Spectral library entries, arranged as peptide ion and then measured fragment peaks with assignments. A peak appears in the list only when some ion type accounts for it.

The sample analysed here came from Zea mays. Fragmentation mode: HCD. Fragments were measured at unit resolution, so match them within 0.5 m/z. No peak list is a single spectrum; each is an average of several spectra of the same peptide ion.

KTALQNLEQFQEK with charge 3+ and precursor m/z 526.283
```
808.3; 999 [y6],
387.1; 855 [y3-NH3],
551.2; 721 [y4],
414.2; 692 [b4],
662.2; 674 [y5-NH3],
639.3; 645 [y10^2],
404.1; 417 [y3],
809.3; 417 [y6 M+1],
542.2; 386 [b5],
661.3; 288 [y5-H2O],
452.2; 254 [y7-H2O^2],
769.4; 253 [b7],
752.4; 158 [b7-NH3],
578.2; 90 [b10-H2O^2]
```
Confidence: 99%

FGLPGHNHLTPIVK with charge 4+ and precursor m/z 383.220
```
147.1; 999 [y1],
246.2; 938 [y2],
456.4; 579 [y4],
205.1; 402 [b2],
177.1; 212 [a2],
457.3; 198 [y4 M+1],
558.5; 160 [y10^2],
607.1; 159 [y11^2],
430.7; 154 [b8^2],
557.5; 153 [y5],
359.4; 152 [y3]
```
Confidence: 99%